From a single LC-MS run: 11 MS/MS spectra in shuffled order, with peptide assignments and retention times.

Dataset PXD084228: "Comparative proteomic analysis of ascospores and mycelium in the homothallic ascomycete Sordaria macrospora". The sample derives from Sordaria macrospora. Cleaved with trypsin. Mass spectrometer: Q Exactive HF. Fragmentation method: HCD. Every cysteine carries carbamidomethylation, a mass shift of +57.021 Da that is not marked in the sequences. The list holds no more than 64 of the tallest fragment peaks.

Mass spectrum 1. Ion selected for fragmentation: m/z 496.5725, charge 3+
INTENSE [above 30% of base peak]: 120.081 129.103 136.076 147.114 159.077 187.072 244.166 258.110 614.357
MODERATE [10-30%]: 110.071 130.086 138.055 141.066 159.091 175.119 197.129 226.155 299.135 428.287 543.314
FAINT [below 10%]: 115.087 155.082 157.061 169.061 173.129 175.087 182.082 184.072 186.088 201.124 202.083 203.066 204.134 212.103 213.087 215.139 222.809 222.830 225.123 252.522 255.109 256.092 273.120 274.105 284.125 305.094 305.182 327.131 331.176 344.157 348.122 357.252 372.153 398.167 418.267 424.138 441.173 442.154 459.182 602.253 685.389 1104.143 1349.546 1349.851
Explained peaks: 147.11 -> y1 +K, 244.17 -> y2 +P, 357.25 -> y3 +L, 428.29 -> y4 +A, 543.31 -> y5 +D, 614.36 -> y6 +A, 685.39 -> y7 +A, 187.07 -> b2 +DA, 258.11 -> b3 +A, 372.15 -> b4 +N, 459.18 -> b5 +S, 129.10 -> y1-H2O, 130.09 -> y1-NH3, 226.16 -> y2-H2O, 169.06 -> b2-H2O, 441.17 -> b5-H2O, 442.15 -> b5-NH3, 159.08 -> a2, 344.16 -> a4, 184.07 -> int(NS-H2O), 186.09 -> int(AN), 202.08 -> int(NS), 203.07 -> int(SD), 255.11 -> int(ANS-H2O), 256.09 -> int(ASD-H2O), 273.12 -> int(ANS), 274.11 -> int(ASD)
Candidates, best first:
* DAANSAASDAADALPK 99%
Elution time: 31.0 minutes

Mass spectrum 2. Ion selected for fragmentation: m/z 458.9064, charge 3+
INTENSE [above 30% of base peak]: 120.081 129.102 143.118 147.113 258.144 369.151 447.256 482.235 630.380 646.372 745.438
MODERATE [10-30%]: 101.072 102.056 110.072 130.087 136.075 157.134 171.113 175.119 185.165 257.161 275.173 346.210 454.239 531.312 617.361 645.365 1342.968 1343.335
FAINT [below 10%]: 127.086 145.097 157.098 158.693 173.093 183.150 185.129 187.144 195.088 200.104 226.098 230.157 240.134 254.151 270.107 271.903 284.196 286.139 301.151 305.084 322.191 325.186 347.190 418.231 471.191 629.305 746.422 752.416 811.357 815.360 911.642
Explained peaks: 147.11 -> y1 +K, 275.17 -> y2 +Q, 346.21 -> y3 +A, 447.26 -> y4 +T, 617.36 -> y6 +GL, 369.15 -> b4, 482.24 -> b5 +L, 629.31 -> b6 +F, 815.36 -> b8 +EG, 129.10 -> y1-H2O, 130.09 -> y1-NH3, 257.16 -> y2-H2O, 258.14 -> y2-NH3, 454.24 -> a5, 301.15 -> int(TAQ), 101.07 -> immonium Q, 102.06 -> immonium E, 110.07 -> immonium H, 120.08 -> immonium F
Candidates, best first:
* SSHGLFEGLTAQK 99%
Elution time: 26.3 minutes

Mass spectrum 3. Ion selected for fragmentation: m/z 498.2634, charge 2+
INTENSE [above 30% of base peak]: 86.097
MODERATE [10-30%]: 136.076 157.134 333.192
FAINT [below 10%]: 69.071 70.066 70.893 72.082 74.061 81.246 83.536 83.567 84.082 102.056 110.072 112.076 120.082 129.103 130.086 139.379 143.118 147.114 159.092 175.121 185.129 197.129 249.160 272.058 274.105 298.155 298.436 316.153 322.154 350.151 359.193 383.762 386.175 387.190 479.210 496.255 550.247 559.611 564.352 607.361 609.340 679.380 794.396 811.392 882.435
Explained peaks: 147.11 -> y1 +K, 333.19 -> y2 +W, 496.26 -> y3 +Y, 609.34 -> y4 +L, 811.39 -> y6 +SD, 882.44 -> y7 +A, 185.13 -> b2 +IA, 387.19 -> b4 +SD, 129.10 -> y1-H2O, 130.09 -> y1-NH3, 157.13 -> a2, 359.19 -> a4, 274.11 -> int(ASD), 322.15 -> int(YW-CO), 350.15 -> int(YW), 479.21 -> int(SDLY), 84.08 -> immonium K-NH3, 86.10 -> immonium L/I, 136.08 -> immonium Y, 159.09 -> immonium W
Candidates, best first:
* IASDLYWK 99%
Elution time: 32.1 minutes

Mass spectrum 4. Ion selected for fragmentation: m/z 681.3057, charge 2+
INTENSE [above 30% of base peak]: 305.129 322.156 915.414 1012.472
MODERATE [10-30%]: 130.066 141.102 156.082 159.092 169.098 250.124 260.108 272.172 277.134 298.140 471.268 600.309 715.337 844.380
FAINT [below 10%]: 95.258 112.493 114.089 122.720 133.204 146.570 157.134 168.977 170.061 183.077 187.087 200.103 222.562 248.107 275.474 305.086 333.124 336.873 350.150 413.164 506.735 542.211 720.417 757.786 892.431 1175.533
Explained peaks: 272.17 -> y2 +PR, 471.27 -> y4 +AQ, 600.31 -> y5 +E, 715.34 -> y6 +D, 844.38 -> y7 +E, 915.41 -> y8 +A, 1012.47 -> y9 +P, 506.74 -> y9 2+, 1175.53 -> y10 +Y, 350.15 -> b2 +WY, 322.16 -> a2, 141.10 -> int(PA-CO), 169.10 -> int(PA), 200.10 -> int(AQ), 298.14 -> int(PAE), 413.16 -> int(PAED), 542.21 -> int(PAEDE), 159.09 -> immonium W
Candidates, best first:
* WYPAEDEAQPR 90%
Elution time: 25.9 minutes

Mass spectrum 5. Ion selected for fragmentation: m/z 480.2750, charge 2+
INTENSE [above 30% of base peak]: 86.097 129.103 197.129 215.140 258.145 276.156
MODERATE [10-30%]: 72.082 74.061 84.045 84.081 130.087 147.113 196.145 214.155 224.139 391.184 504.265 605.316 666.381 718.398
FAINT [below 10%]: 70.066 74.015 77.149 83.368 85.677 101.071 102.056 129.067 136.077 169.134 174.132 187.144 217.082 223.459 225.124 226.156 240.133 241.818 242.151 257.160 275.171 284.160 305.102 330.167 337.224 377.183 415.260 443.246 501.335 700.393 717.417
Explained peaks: 147.11 -> y1 +K, 276.16 -> y2 +E, 391.18 -> y3 +D, 504.27 -> y4 +L, 605.32 -> y5 +T, 718.40 -> y6 +L, 242.15 -> b2 +QL, 129.10 -> y1-H2O, 130.09 -> y1-NH3, 258.15 -> y2-H2O, 700.39 -> y6-H2O, 224.14 -> b2-H2O, 225.12 -> b2-NH3, 337.22 -> b3-H2O, 666.38 -> b6-H2O, 101.07 -> a1, 214.16 -> a2, 187.14 -> int(LT-CO), 197.13 -> int(LT-H2O), 215.14 -> int(LT), 330.17 -> int(TLD), 74.06 -> immonium T, 84.05 -> immonium E-H2O, 84.08 -> immonium K-NH3, 86.10 -> immonium L/I, 102.06 -> immonium E
Candidates, best first:
* QLLTLDEK 99%
Elution time: 27.4 minutes

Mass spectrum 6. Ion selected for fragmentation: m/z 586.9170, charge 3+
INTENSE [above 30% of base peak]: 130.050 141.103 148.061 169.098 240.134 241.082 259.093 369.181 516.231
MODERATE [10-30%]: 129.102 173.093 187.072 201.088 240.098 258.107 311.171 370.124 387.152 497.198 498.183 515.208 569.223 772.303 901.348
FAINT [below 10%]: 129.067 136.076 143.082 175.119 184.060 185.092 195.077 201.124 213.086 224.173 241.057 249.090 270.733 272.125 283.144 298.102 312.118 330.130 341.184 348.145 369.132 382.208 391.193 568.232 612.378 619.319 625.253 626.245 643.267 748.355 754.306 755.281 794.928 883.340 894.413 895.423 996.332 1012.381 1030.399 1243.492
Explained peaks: 148.06 -> y1 +E, 348.15 -> y3 +AE, 516.23 -> y5 +PA, 258.11 -> b2 +QE, 387.15 -> b3 +E, 515.21 -> b4 +Q, 643.27 -> b6 +AG, 772.30 -> b7 +E, 901.35 -> b8 +E, 1030.40 -> b9 +E, 1243.49 -> b12 +AAA, 130.05 -> y1-H2O, 259.09 -> y2-H2O, 330.13 -> y3-H2O, 240.10 -> b2-H2O, 241.08 -> b2-NH3, 370.12 -> b3-NH3, 497.20 -> b4-H2O, 498.18 -> b4-NH3, 568.23 -> b5-H2O, 569.22 -> b5-NH3, 625.25 -> b6-H2O, 626.25 -> b6-NH3, 754.31 -> b7-H2O, 755.28 -> b7-NH3, 883.34 -> b8-H2O, 1012.38 -> b9-H2O, 129.07 -> int(AG), 141.10 -> int(AP-CO), 143.08 -> int(AA), 169.10 -> int(AP), 173.09 -> int(EA-CO), 187.07 -> int(GE), 201.09 -> int(EA), 240.13 -> int(AAP), 272.13 -> int(EAA), 311.17 -> int(AAAP)
Candidates, best first:
* QEEQAGEEEAAAPAAEE 99%
Elution time: 20.4 minutes

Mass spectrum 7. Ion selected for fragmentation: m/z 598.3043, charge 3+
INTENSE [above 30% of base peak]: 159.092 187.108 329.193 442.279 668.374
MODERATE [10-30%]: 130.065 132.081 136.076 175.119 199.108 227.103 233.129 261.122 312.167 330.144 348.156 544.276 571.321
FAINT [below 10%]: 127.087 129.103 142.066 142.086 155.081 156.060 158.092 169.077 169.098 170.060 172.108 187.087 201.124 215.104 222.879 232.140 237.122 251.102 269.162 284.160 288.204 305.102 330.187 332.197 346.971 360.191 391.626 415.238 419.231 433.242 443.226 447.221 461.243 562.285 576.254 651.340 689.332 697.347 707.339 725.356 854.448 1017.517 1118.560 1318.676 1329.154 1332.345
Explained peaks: 175.12 -> y1 +R, 232.14 -> y2 +G, 329.19 -> y3 +P, 442.28 -> y4 +I, 571.32 -> y5 +E, 668.37 -> y6 +P, 854.45 -> y7 +W, 1017.52 -> y8 +Y, 1118.56 -> y9 +T, 1318.68 -> y11 +SL, 215.10 -> b2 +DV, 158.09 -> y1-NH3, 312.17 -> y3-NH3, 651.34 -> y6-NH3, 187.11 -> a2, 284.16 -> a3, 127.09 -> int(PG-CO), 155.08 -> int(PG), 199.11 -> int(PE-CO), 201.12 -> int(SL), 227.10 -> int(PE), 233.13 -> int(PY-CO), 251.10 -> int(YS), 261.12 -> int(PY), 330.14 -> int(PYS-H2O), 348.16 -> int(PYS), 360.19 -> int(VPY), 447.22 -> int(VPYS), 461.24 -> int(PYSL), 562.29 -> int(PYSLT), 725.36 -> int(PYSLTY), 136.08 -> immonium Y, 159.09 -> immonium W
Candidates, best first:
* DVPYSLTYWPEIPGR 99%
Elution time: 75.2 minutes

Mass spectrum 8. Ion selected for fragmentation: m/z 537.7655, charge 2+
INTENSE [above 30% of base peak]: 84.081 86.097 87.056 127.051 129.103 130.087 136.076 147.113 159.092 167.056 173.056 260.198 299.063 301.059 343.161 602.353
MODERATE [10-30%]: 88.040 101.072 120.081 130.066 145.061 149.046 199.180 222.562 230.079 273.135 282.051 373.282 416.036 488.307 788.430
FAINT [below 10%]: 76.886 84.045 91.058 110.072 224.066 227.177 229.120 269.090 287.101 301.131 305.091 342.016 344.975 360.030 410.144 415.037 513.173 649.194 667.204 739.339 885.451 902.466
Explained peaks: 147.11 -> y1 +K, 260.20 -> y2 +L, 373.28 -> y3 +L, 488.31 -> y4 +D, 602.35 -> y5 +N, 788.43 -> y6 +W, 902.47 -> y7 +N, 173.06 -> b2 +GD, 287.10 -> b3 +N, 129.10 -> y1-H2O, 130.09 -> y1-NH3, 885.45 -> y7-NH3, 269.09 -> b3-H2O, 145.06 -> a2, 199.18 -> int(LL-CO), 227.18 -> int(LL), 229.12 -> int(DL), 230.08 -> int(DN), 273.14 -> int(NW-CO), 301.13 -> int(NW), 343.16 -> int(NDL), 84.08 -> immonium K-NH3, 86.10 -> immonium L/I, 87.06 -> immonium N, 88.04 -> immonium D, 159.09 -> immonium W
Candidates, best first:
* GDNWNDLLK 99%
Elution time: 42.3 minutes

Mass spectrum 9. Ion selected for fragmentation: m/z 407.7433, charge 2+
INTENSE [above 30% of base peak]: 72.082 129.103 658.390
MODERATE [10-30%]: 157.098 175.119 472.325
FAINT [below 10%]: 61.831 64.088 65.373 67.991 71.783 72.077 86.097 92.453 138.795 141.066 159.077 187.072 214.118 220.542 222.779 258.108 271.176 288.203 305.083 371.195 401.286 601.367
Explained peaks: 175.12 -> y1 +R, 288.20 -> y2 +L, 401.29 -> y3 +I, 472.33 -> y4 +A, 601.37 -> y5 +E, 658.39 -> y6 +G, 157.10 -> b2 +GV, 214.12 -> b3 +G, 271.18 -> y2-NH3, 129.10 -> a2, 159.08 -> int(GE-CO), 187.07 -> int(GE), 258.11 -> int(GEA), 371.20 -> int(GEAI), 72.08 -> immonium V, 86.10 -> immonium L/I
Candidates, best first:
* GVGEAILR 99%
Elution time: 22.5 minutes

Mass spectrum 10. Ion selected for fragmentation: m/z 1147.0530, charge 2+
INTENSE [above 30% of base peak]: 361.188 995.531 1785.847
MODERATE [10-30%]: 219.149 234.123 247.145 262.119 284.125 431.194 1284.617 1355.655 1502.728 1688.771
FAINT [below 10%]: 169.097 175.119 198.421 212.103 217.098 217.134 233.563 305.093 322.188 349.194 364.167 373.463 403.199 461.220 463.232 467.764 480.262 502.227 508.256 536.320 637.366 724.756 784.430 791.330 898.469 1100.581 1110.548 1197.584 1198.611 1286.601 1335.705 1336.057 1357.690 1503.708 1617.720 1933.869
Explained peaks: 175.12 -> y1 +R, 322.19 -> y2 +F, 536.32 -> y4 +TL, 637.37 -> y5 +T, 784.43 -> y6 +F, 898.47 -> y7 +N, 995.53 -> y8 +P, 1110.55 -> y9 +D, 1197.58 -> y10 +S, 1284.62 -> y11 +S, 1355.66 -> y12 +A, 1502.73 -> y13 +F, 1688.77 -> y15 +AD, 1785.85 -> y16 +P, 247.15 -> b2 +VF, 361.19 -> b3 +N, 508.26 -> b4 +F, 219.15 -> a2, 480.26 -> a4, 169.10 -> int(PA), 212.10 -> int(PN), 234.12 -> int(FN-CO), 262.12 -> int(FN), 284.13 -> int(PAD), 431.19 -> int(FPAD), 502.23 -> int(PADFA)
Candidates, best first:
* VFNFPADFASSDPNFTTLFR 99%
Elution time: 82.6 minutes

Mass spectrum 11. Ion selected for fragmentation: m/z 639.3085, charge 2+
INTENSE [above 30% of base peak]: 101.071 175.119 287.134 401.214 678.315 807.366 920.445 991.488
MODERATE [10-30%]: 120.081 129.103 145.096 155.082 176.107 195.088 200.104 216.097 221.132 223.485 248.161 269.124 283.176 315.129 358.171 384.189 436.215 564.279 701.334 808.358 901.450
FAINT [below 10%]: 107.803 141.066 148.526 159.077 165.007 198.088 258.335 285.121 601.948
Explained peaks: 175.12 -> y1 +R, 401.21 -> y3 +PE, 564.28 -> y4 +Y, 678.32 -> y5 +N, 807.37 -> y6 +E, 920.45 -> y7 +I, 991.49 -> y8 +A, 159.08 -> b2 +AS, 287.13 -> b3 +Q, 358.17 -> b4 +A, 384.19 -> y3-NH3, 141.07 -> b2-H2O, 269.12 -> b3-H2O, 198.09 -> int(SQ-H2O), 200.10 -> int(QA), 216.10 -> int(SQ), 101.07 -> immonium Q
Candidates, best first:
* ASQAIENYPER 99%
Elution time: 17.6 minutes